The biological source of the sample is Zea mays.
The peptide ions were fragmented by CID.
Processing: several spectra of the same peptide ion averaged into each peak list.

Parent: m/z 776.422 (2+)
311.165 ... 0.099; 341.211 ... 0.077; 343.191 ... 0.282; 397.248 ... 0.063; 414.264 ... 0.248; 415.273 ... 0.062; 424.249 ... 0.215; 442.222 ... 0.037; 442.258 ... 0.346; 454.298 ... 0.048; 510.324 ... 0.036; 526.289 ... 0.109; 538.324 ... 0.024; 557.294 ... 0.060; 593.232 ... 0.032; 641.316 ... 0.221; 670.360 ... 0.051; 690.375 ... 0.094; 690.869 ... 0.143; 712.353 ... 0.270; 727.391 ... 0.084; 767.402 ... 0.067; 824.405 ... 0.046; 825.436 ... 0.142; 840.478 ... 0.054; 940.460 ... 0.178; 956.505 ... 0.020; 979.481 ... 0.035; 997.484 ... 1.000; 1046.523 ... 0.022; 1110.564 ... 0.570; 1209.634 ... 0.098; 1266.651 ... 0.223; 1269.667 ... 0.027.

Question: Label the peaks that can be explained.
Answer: {"341.211": "int(AIGV)", "343.191": "b4", "414.264": "a5", "415.273": "a5 isotope", "424.249": "b5-18", "442.258": "b5", "526.289": "y5", "641.316": "y6", "690.375": "y14^2+", "690.869": "y14^2+ isotope", "712.353": "y7", "727.391": "b8", "767.402": "prec-18^2+", "825.436": "y8", "840.478": "b9", "940.460": "y9", "979.481": "y10-18", "997.484": "y10", "1110.564": "y11", "1209.634": "y12", "1266.651": "y13"}

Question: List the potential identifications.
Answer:
1. TAIGVLGDLADTLGVH | almost certain

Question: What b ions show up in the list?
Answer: b4, b5, b8 and b9.